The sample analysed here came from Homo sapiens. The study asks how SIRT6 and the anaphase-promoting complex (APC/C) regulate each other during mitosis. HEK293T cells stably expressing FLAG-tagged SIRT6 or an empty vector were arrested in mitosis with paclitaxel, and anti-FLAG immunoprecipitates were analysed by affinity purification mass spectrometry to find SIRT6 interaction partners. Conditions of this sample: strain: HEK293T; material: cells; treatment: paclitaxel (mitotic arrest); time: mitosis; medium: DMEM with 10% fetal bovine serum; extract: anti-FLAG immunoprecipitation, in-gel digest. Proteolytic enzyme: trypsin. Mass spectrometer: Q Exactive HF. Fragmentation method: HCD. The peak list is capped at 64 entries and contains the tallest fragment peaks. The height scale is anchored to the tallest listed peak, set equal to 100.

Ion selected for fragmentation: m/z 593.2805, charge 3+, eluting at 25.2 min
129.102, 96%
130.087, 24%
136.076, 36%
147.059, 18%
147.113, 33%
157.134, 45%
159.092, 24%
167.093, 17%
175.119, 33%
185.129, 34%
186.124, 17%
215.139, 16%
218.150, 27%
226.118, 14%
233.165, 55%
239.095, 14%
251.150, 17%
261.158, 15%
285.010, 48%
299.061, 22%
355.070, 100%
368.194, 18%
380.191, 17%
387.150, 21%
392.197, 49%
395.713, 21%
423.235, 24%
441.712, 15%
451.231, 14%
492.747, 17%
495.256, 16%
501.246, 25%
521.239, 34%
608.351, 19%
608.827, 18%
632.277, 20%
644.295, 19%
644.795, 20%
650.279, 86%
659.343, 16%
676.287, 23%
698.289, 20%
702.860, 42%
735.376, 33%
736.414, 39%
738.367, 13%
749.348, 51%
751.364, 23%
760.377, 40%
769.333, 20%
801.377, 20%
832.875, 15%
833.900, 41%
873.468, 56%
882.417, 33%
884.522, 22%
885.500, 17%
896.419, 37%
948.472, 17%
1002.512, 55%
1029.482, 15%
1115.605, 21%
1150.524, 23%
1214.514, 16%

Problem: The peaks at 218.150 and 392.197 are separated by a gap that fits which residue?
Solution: The interval measures 174.047 and matches cysteine (C) with propionamide, residue mass 174.046.

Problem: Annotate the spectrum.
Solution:
y1-H2O	129.102
y1-NH3	130.087
y1	147.113
a2	157.134
b2	185.129
y2	218.150
b7++	368.194
internal ELH	380.191
y3	392.197
b8++	441.712
internal AELH	451.231
y4	521.239
y5-H2O	632.277
y11-CH4SO++	644.295
y11-CH4SO++ iso1	644.795
y5	650.279
y11++	676.287
b7	735.376
y6	749.348
y14++	832.875
b8	882.417
y7	896.419
b9	1029.482
y10-CH4SO	1150.524
y10	1214.514

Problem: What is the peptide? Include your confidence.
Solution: LAELHGNM[+15.9949]FVEEC[+71.0371]AK (confidence 90%)

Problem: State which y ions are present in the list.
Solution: y1, y2, y3, y4, y5, y6, y7, y10, y11 and y14.

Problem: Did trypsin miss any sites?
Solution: No missed cleavages.

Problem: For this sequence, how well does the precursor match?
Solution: The deviation from the calculated m/z of 593.2798 is +1.2 ppm.

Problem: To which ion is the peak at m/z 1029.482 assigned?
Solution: For m/z 1029.482, the assignment is b9: the first 9 residues (LAELHGNMF), charge 1+.